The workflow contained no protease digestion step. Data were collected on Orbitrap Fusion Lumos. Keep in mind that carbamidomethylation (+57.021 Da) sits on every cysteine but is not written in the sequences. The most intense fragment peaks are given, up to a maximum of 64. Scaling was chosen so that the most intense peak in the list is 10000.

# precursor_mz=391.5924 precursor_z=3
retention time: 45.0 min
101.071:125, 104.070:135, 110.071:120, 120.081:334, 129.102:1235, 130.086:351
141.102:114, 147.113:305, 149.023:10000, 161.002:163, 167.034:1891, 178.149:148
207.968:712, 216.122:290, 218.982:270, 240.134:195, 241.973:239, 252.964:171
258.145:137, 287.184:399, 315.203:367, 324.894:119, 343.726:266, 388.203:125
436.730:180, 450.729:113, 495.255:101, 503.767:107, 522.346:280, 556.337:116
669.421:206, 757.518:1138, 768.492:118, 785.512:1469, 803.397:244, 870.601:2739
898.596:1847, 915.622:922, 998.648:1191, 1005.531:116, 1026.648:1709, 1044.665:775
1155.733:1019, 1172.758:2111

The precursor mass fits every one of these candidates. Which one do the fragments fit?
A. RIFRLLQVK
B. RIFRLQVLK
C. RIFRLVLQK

Choice C, RIFRLVLQK. Count of matched b and y ions: 4 for A, 4 for B and 6 for C.

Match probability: 99%
Peak identities:
* 147.113 = y1
* 287.184 = b4(2+)
* 343.726 = b5(2+)
* 785.512 = b6
* 898.596 = b7
* 1026.648 = b8
* 129.102 = y1-H2O
* 130.086 = y1-NH3
* 258.145 = y2-NH3
* 556.337 = b4-NH3
* 669.421 = b5-NH3
* 768.492 = b6-NH3
* 757.518 = a6
* 870.601 = a7
* 1172.758 = parent
* 101.071 = imm. Q
* 120.081 = imm. F